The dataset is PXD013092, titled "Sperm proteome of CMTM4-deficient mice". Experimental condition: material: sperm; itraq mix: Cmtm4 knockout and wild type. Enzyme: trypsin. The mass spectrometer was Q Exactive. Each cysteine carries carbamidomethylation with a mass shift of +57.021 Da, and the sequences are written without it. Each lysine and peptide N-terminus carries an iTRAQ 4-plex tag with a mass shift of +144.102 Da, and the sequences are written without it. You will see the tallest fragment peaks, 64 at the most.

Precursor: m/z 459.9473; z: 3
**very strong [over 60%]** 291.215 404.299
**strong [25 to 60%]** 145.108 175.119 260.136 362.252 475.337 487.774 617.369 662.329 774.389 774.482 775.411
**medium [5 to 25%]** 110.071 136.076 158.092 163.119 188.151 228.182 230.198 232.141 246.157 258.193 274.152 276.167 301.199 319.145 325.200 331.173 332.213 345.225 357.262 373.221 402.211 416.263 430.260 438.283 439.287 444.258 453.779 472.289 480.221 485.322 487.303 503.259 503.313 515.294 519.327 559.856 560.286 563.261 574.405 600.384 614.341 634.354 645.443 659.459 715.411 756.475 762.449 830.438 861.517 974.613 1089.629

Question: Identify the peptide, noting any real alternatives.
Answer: DLVKDDIK - almost certain

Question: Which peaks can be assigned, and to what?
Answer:
whole tag	145.108
a1	232.141
b1	260.136
y1	291.215
a2	345.225
b2	373.221
y2	404.299
b5++	430.260
y5++	453.779
b3	472.289
internal VKD	487.303
b6++	487.774
internal KDD	503.259
y6++	503.313
y3	519.327
y7++	559.856
internal LVKD	600.384
y4	634.354